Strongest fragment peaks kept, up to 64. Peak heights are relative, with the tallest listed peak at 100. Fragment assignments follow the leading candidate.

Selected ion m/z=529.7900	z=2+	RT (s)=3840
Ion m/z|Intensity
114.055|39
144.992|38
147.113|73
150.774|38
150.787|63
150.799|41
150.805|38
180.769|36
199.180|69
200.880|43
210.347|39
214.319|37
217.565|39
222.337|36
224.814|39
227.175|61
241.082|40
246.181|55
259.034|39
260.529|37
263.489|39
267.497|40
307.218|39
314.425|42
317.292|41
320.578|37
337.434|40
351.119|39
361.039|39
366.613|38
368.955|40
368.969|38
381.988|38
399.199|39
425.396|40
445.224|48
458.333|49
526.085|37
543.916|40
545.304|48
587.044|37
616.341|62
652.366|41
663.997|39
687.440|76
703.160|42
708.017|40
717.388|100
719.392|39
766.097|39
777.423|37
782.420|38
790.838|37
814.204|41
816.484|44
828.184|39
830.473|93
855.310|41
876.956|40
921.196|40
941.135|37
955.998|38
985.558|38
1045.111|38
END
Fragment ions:
147.11 y1
246.18 y2
458.33 y4
687.44 y6
816.48 y7
114.06 b1
Peptide call: [+42.0106]-AEETQVLVK
Estimated probability: 0.90
Modifications: acetylation on the N-terminus | Calculated monoisotopic mass: 1057.5655 Da | Error: -0.1 ppm | Explained intensity: 12% | Bonds covered: 6 of 8

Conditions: Origin (species): Chlamydomonas reinhardtii. Soluble mating secretome separated by SDS-PAGE, gel slices in-gel digested with trypsin; nanoUPLC C18 reversed-phase, 3-35% acetonitrile gradient, Orbitrap Fusion DDA; Mascot search. Sample details: material: soluble secretome of mating gametes; extract: SDS-PAGE gel slice, tryptic digest. Proteolysis was carried out with trypsin. Note that the instrument was Orbitrap Fusion.